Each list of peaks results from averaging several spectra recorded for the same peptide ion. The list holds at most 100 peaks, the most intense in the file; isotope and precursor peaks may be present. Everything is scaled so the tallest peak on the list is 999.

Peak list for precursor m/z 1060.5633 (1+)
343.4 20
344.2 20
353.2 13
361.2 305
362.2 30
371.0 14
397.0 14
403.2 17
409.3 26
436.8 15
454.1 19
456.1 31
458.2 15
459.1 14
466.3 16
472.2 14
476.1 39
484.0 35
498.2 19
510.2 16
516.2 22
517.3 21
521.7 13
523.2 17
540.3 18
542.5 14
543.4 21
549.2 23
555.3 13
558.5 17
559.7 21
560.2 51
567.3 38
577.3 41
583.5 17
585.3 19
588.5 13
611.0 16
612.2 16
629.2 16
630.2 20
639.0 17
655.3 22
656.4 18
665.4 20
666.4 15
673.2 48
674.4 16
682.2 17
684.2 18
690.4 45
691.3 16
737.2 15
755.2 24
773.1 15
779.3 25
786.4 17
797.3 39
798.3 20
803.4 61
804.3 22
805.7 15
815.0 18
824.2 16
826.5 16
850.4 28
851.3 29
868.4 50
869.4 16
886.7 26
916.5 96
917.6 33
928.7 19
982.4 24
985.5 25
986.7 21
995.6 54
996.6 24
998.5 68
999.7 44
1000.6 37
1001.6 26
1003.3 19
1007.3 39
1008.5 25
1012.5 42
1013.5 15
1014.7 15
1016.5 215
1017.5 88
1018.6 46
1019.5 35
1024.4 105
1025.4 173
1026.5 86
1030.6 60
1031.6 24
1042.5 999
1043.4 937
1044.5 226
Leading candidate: GSLLLTDDAR (confidence 99%)
Modifications: none | Molecular formula: C44H77N13O17 | Monoisotopic mass: 1059.5560 Da | Explained intensity: 27% | Stretches of unproven order: G1-S2, L3-D7, D8-R10
Identified fragments: 361.2 y(3), 362.2 y(3) isotope, 916.5 y(8), 917.6 y(8) isotope, 1042.5 p-H2O

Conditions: In terms of species, the sample is from Escherichia coli. Fragmentation was done with CID. MS2 resolution: low (0.5 m/z tolerance).